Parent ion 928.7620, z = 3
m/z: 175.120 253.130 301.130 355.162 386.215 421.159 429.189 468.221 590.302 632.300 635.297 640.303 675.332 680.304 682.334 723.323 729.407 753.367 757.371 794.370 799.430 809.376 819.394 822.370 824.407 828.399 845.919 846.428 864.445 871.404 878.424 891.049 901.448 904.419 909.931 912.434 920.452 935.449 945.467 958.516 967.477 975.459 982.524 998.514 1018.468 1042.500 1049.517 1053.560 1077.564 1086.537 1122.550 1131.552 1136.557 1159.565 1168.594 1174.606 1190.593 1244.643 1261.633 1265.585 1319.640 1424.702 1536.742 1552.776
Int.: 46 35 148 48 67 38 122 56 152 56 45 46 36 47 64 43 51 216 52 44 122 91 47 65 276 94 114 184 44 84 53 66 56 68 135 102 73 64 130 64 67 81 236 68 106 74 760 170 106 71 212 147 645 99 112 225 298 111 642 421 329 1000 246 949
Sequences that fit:
- GGQGSVPQEPGSGAFYESPQAYGFPNR (high, 90%)
Calculated monoisotopic mass: 2783.2576 Da | Error: +2.4 ppm | Matched intensity: 27% | Cleavages seen: 8 of 26 | Protein: RNA binding motif-containing protein (BN1205_018170, B9Q655) | Protein positions: 676-702 | Precursor neutral mass: 2783.264 Da | Order not fixed by the main ion series: G1-Y16, P19-Q20, G23-F24, P25-N26
Assignments:
y1	175.12
int PQE	355.16
y3	386.22
b6-H2O	468.22
y5	590.30
y6	753.37
b9-H2O	822.37
y7	824.41
y8-NH3	935.45
y9	1049.52
y10	1136.56
y11	1265.59

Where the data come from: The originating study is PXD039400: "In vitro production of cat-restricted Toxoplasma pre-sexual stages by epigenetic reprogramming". The study's record names Homo sapiens and Toxoplasma gondii RH. Experimental condition: strain: RH AP2XII-1 mAID / AP2XI-2 mAID; material: infected human foreskin fibroblast cells; genotype: AP2XII-1 and AP2XI-2 conditional double knockdown (auxin-inducible degron); treatment: indole-3-acetic acid (AP2 depletion); time: 48 h; medium: DMEM with 10% fetal bovine serum. Protease used: trypsin. Measured on Q Exactive HF.